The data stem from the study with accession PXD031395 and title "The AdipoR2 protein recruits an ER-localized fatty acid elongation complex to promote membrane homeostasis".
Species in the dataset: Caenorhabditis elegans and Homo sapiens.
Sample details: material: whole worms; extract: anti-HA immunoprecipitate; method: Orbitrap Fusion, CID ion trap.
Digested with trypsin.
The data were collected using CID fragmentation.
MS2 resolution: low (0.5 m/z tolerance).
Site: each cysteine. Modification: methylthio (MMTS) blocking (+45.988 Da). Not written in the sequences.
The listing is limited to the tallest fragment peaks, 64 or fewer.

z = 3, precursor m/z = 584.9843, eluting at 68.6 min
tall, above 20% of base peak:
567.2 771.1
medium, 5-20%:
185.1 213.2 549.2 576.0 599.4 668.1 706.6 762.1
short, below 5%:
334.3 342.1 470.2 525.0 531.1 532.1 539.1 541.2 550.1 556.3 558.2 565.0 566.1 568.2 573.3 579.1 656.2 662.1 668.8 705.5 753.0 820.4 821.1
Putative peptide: LVETLCAEHQIPLIK [near certain]
PTMs: only the fixed ones; Chemical formula: C78H133N19O22S2; Share of listed intensity explained: 67%; Backbone bonds with an ion: 6 of 14; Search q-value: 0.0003; Protein: Small ribosomal subunit protein eS12 (rps-12, P49196); Location: 72-86; Organism: Caenorhabditis elegans; Order taken from the database: A7-K15
Fragment ions: {"525.0": "y9++", "599.4": "y10++", "656.2": "y11++", "706.6": "y12++", "771.1": "y13++", "820.4": "y14++", "213.2": "b2+", "762.1": "y13-H2O++", "185.1": "a2+"}